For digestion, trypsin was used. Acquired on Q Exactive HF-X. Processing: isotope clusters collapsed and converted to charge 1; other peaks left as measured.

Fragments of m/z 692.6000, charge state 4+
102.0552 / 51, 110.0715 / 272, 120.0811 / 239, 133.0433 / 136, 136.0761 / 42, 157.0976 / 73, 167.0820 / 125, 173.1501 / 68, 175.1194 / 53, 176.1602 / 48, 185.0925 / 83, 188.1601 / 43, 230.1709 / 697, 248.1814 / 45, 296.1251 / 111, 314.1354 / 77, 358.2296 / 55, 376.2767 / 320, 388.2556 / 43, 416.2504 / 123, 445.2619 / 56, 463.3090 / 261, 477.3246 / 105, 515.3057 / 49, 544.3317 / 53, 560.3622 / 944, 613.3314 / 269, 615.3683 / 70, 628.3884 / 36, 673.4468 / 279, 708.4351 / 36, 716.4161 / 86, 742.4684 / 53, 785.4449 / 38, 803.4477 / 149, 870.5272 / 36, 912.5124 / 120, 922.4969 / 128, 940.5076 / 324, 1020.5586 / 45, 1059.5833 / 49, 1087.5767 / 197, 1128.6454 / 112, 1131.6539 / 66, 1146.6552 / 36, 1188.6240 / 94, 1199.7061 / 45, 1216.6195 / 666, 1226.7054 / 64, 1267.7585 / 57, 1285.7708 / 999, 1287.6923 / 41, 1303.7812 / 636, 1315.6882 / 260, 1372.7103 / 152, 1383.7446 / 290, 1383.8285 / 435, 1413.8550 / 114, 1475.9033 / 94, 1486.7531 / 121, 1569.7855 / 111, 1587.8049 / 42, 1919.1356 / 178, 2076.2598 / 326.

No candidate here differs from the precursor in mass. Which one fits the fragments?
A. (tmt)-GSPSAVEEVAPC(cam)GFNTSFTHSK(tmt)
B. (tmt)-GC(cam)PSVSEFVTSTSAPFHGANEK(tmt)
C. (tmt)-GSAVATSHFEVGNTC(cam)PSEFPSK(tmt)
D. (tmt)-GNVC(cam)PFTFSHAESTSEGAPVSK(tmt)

Answer: C
b and y ion matches: 2 for A, 1 for B, 16 for C and 2 for D.

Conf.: 98%
Matched peaks: 376.2767: y1, 463.3090: y2, 560.3622: y3, 1020.5586: y7, 445.2619: b3, 544.3317: b4, 615.3683: b5, 716.4161: b6, 803.4477: b7, 940.5076: b8, 1087.5767: b9, 1216.6195: b10, 1315.6882: b11, 1372.7103: b12, 1486.7531: b13, 1587.8049: b14, 785.4449: b7-H2O, 922.4969: b8-H2O, 1569.7855: b14-H2O, 912.5124: a8, 1059.5833: a9, 1188.6240: a10, 1287.6923: a11, 157.0976: int VG, 167.0820: int PS-H2O, 185.0925: int PS, 296.1251: int PSE-H2O, 314.1354: int PSE, 102.0552: imm(E), 110.0715: imm(H), 120.0811: imm(F), 133.0433: imm(C(cam)), 230.1709: intact tag